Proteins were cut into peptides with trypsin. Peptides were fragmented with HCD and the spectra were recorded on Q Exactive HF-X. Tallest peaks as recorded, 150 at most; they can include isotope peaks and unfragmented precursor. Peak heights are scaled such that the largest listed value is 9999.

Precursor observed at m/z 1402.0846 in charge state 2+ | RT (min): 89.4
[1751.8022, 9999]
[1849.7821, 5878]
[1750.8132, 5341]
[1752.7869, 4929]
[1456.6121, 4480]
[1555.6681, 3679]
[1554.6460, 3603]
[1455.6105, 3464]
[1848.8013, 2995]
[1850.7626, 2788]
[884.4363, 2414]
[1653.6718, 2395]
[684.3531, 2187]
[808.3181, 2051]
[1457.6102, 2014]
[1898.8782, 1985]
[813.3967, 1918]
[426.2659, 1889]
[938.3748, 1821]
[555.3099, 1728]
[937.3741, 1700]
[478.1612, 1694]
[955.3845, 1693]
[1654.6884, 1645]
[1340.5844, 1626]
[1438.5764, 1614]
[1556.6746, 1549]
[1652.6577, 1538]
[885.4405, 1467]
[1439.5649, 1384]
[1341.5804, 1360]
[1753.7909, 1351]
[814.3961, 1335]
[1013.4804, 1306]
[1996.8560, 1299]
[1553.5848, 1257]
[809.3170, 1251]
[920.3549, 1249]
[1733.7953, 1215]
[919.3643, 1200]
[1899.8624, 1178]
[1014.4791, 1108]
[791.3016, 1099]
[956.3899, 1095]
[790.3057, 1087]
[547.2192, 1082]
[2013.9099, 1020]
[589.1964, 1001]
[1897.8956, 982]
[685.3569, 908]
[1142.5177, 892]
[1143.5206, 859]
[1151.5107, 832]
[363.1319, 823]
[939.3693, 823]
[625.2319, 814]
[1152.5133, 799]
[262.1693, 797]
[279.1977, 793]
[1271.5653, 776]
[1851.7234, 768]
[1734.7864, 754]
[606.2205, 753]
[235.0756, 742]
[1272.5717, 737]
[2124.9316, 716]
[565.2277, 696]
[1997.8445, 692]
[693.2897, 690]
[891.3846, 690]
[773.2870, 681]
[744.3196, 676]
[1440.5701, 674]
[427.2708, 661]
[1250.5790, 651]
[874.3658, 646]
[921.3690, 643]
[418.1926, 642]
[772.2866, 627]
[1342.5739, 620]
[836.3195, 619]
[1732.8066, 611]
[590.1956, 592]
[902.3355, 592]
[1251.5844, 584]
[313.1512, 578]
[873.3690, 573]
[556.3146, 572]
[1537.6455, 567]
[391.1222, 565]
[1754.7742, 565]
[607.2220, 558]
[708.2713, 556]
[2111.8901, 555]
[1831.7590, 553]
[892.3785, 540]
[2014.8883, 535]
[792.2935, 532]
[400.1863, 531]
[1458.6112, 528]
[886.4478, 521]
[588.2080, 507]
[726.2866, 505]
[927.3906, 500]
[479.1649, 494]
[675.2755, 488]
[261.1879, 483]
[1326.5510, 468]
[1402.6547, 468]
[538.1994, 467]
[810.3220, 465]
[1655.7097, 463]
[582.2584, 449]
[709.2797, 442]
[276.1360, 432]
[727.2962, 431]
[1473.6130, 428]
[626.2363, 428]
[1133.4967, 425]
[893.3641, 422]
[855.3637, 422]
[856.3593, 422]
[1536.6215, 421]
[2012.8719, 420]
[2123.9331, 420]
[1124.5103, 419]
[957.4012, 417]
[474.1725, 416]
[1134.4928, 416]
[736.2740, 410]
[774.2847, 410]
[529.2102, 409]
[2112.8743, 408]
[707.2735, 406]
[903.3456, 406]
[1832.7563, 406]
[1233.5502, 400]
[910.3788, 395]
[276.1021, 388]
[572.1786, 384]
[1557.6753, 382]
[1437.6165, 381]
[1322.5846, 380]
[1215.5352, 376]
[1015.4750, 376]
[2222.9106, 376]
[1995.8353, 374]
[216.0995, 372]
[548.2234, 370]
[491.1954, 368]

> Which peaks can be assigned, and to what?
216.10 int(QS); 235.08 int(SM[Oxidation]); 261.19 y2-H2O; 262.17 y2-NH3; 276.10 int(M[Oxidation]Q); 276.14 int(FQ); 279.20 y2; 313.15 b3-H2O; 363.13 int(QSM[Oxidation]); 400.19 b4-H2O; 418.19 b4; 426.27 y3; 427.27 y3 M+1; 478.16 int(SM[Oxidation]QD); 479.16 int(SM[Oxidation]QD) M+1; 491.20 int(QSM[Oxidation]Q); 538.20 int(M[Oxidation]QDF); 547.22 b5-H2O; 548.22 b5-H2O M+1; 555.31 y4; 556.31 y4 M+1; 565.23 b5; 675.28 b6-H2O; 684.35 y5; 685.36 y5 M+1; 693.29 b6; 744.32 b7-CH4SO; 790.31 b7-H2O; 808.32 b7; 809.32 b7 M+1; 810.32 b7 M+2; 813.40 y6; 814.40 y6 M+1; 884.44 y7; 885.44 y7 M+1; 886.45 y7 M+2; 891.38 b8-CH4SO; 927.39 a8; 937.37 b8-H2O; 938.37 b8-H2O M+1; 955.38 b8; 956.39 b8 M+1; 957.40 b8 M+2; 1013.48 y8; 1014.48 y8 M+1; 1015.48 y8 M+2; 1124.51 y9-H2O; 1133.50 b10-H2O; 1134.49 b10-H2O M+1; 1142.52 y9; 1143.52 y9 M+1; 1151.51 b10; 1152.51 b10 M+1; 1233.55 b11-NH3; 1250.58 b11; 1251.58 b11 M+1; 1271.57 y10; 1272.57 y10 M+1; 1340.58 y11-H3PO4; 1341.58 y11-H3PO4 M+1; 1342.57 y11-H3PO4 M+2; 1438.58 y11; 1455.61 y12-H3PO4; 1456.61 y12-H3PO4 M+1; 1457.61 y12-H3PO4 M+2; 1458.61 y12-H3PO4 M+3; 1553.58 y12; 1652.66 y13; 1653.67 y13 M+1; 1654.69 y13 M+2; 1750.81 y15-H3PO4; 1751.80 y15-H3PO4 M+1; 1831.76 y15-NH3; 1832.76 y15-NH3 M+1; 1848.80 y15; 1995.84 y16

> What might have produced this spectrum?
TTQSM[Oxidation]QDFPVVDS[Phospho]EEEAEEEFQK[Label:2H(4)] (0.99)

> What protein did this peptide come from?
Tuftelin-interacting protein 11 (TFIP11, Q9UBB9), residues 198 to 220.

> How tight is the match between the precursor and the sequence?
The theoretical value, m/z 1402.0775, yields a relative error of +5.0 ppm.

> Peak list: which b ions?
b4, b5, b6, b7, b8, b10 and b11.

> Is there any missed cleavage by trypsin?
No missed cleavages.